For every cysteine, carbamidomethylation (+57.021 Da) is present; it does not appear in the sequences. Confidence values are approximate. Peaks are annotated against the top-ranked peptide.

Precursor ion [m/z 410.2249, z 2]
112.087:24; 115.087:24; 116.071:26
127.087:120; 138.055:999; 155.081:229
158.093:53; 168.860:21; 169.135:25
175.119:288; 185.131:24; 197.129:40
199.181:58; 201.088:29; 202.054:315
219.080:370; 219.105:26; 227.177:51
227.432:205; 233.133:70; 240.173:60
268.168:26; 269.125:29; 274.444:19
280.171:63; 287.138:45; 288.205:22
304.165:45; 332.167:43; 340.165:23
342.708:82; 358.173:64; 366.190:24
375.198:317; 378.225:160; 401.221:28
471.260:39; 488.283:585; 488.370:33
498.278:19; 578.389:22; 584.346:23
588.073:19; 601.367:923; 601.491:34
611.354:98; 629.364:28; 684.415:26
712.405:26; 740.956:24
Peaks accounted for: 175.12 is y1 +R, 304.17 is y2 +E, 375.20 is y3 +A, 488.28 is y4 +I, 601.37 is y5 +I, 219.08 is b2 +AM(ox), 332.17 is b3 +I, 158.09 is y1-NH3, 287.14 is y2-NH3, 358.17 is y3-NH3, 471.26 is y4-NH3, 584.35 is y5-NH3, 366.19 is y6-NH3 2+, 155.08 is b2-CH4SO, 268.17 is b3-CH4SO, 498.28 is b5-H2O, 378.23 is p-CH4SO 2+, 401.22 is p-H2O 2+, 199.18 is int II-CO, 201.09 is int AE, 227.18 is int II, 112.09 is R-NH3 immonium
Top candidate: AM(ox)IIAER
Match confidence: 99%
Close rivals: none
Mods: oxidation on M2 | Calculated monoisotopic mass: 818.4320 Da | Bond coverage: 5 of 6 | From protein: Small ribosomal subunit protein mS34 (MRPS34, P82930) | Neutral mass: 818.435 Da

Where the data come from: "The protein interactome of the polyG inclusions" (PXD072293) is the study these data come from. The sample under study is from Homo sapiens. The study identifies proteins associated with polyG intranuclear inclusions, relevant to neuronal intranuclear inclusion disease. HEK293T cells expressing nuclear-localized polyG–EGFP were lysed and the inclusions were purified by differential centrifugation and high-salt and sarcosyl washes, then analysed by proteomics. Experimental condition: strain: HEK293T; material: cells; genotype: nuclear polyG-EGFP overexpression; treatment: transfection with polyG-EGFP plasmid; time: 48 hours post transfection; extract: purified sarcosyl-insoluble inclusion fraction. Proteins were cut into peptides with trypsin. The instrument was timsTOF Pro, and the fragmentation method was HCD.